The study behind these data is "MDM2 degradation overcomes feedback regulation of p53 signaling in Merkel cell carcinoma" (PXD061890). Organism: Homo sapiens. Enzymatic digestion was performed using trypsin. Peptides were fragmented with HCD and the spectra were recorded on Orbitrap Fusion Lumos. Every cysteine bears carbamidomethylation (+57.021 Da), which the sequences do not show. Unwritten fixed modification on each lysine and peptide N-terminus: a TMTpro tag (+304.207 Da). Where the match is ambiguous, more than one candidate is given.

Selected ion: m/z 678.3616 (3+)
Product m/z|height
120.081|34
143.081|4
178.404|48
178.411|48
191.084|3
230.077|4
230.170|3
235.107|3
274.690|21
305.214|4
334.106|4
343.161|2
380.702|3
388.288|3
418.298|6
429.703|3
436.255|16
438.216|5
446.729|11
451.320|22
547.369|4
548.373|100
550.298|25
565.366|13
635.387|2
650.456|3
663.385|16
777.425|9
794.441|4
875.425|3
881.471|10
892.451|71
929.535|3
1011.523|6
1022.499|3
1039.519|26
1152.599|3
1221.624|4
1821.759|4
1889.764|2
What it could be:
* MNLNDFISMDPK (confidence 0.99)
Modified residues: only the fixed ones | Bonds covered: 10 of 11 | From protein: Protein N-terminal glutamine amidohydrolase (NTAQ1, Q96HA8) | Protein positions: 173-184 | Taxon: Homo sapiens | Measured neutral mass: 2032.063 Da | Residues the ladder does not order: M9-D10
Annotation:
- y1, 451.32
- y2, 548.37
- y2++, 274.69
- y4, 794.44
- y5, 881.47
- b1, 436.26
- b2, 550.30
- b3, 663.39
- b4, 777.43
- b5, 892.45
- b6, 1039.52
- b7, 1152.60
- b5-NH3, 875.43
- b6-NH3, 1022.50
- b8-H2O, 1221.62
- a3, 635.39
- a6, 1011.52
- internal-ND, 230.08
- internal-SMD, 334.11
- internal-LND, 343.16
- imm. F, 120.08
- cleaved tag, 305.21